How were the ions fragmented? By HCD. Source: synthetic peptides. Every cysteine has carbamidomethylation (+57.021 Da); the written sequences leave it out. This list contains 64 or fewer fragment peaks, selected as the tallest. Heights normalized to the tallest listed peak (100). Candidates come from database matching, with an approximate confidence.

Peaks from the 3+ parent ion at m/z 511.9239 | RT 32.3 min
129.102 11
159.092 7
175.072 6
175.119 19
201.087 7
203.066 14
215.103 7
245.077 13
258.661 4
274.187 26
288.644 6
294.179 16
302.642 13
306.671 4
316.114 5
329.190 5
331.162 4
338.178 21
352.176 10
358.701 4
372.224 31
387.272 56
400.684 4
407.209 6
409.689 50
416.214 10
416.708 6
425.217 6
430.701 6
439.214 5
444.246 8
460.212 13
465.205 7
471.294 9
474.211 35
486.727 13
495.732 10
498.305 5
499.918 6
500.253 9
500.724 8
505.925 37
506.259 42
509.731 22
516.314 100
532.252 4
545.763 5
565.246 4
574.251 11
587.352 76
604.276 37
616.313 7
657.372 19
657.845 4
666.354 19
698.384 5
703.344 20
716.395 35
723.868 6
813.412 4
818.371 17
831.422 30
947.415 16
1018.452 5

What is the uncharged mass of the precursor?
Applying (m/z − 1.00728) × 3 yields 1532.750 Da.

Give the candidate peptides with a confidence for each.
#1 SDKLCVDEAELVR (firm, 99%)

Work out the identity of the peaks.
175.072 -> a2; 175.119 -> y1; 201.087 -> int(EA); 203.066 -> b2; 215.103 -> int(VD); 245.077 -> int(DE); 258.661 -> y4++; 274.187 -> y2; 294.179 -> y5++; 302.642 -> b5++; 316.114 -> int(DEA); 331.162 -> b3; 352.176 -> b6++; 358.701 -> y6++; 387.272 -> y3; 400.684 -> b7-H2O++; 407.209 -> y7-H2O++; 409.689 -> b7++; 416.214 -> y7++; 444.246 -> b4; 465.205 -> b8-H2O++; 474.211 -> b8++; 498.305 -> y4-H2O; 500.724 -> b9-H2O++; 505.925 -> prec-H2O+++; 506.259 -> prec-H2O+++ isotope; 509.731 -> b9++; 516.314 -> y4; 545.763 -> y9++; 565.246 -> b10-H2O++; 574.251 -> b10++; 587.352 -> y5; 604.276 -> b5; 657.845 -> y11-NH3++; 666.354 -> y11++; 698.384 -> y6-H2O; 703.344 -> b6; 716.395 -> y6; 723.868 -> y12++; 813.412 -> y7-H2O; 818.371 -> b7; 831.422 -> y7; 947.415 -> b8; 1018.452 -> b9